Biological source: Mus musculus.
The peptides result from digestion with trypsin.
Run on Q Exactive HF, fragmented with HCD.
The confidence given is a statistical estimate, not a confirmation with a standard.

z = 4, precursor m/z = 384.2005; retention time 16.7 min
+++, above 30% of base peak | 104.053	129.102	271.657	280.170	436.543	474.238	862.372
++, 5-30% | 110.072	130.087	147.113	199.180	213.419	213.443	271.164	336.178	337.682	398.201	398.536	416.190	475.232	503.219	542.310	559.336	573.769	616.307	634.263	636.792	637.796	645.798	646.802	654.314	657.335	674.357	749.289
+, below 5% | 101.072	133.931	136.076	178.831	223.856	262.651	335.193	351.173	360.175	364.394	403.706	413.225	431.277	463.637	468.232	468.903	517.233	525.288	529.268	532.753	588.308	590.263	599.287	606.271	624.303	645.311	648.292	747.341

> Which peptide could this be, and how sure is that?
IIDRSGSMDQRQK
Assignment confidence: 0.99

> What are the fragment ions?
474.24: y_12+++
280.17: y_4++
129.10: y_1-H2O
271.66: y_4-NH3++
436.54: y_11+++
104.05: imm M
199.18: a_2
674.36: y_5
559.34: y_4
654.31: y_11++
645.80: y_11-NH3++
147.11: y_1
130.09: y_1-NH3
657.34: y_5-NH3
398.20: y_10+++
542.31: y_4-NH3
475.23: y_8++
337.68: y_5++
416.19: internal DRSG
101.07: imm Q
413.23: internal QRQ
431.28: y_3
645.31: y_11-H2O++

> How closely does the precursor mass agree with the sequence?
By calculation the m/z is 384.2005, which means an error of 0.0 ppm.